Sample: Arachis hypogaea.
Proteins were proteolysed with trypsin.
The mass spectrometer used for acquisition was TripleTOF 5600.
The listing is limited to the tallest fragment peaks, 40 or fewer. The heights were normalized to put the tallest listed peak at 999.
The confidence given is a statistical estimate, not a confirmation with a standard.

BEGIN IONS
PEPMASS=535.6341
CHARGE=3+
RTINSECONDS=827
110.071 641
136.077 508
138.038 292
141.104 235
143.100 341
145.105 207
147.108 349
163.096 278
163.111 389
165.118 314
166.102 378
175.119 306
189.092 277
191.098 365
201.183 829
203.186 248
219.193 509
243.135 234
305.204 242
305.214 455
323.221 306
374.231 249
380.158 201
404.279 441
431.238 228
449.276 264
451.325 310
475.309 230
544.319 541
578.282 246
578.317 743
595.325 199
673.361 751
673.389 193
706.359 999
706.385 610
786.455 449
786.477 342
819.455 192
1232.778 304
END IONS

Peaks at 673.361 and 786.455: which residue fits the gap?
Here the gap is 113.094, a match for leucine or isoleucine (L/I) with its residue mass of 113.084.

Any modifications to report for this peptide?
Yes. The peptide carries the following: an iTRAQ 8-plex tag on the N-terminus.

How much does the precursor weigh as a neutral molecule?
1603.880 Da, i.e. (m/z − 1.00728) × 3.

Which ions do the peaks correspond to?
706.359 → b4
673.361 → y5
578.317 → b3
544.319 → y4
305.214 → intact tag
786.455 → y6
175.119 → y1
431.238 → y3
819.455 → b5

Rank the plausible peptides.
(+304.21)-SGEQIIEIQQR
Match confidence: very strong

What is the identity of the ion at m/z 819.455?
m/z 819.455 is labelled b5, which refers to the first 5 residues (SGEQI), charge 1+.

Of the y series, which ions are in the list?
y1, y3, y4, y5 and y6.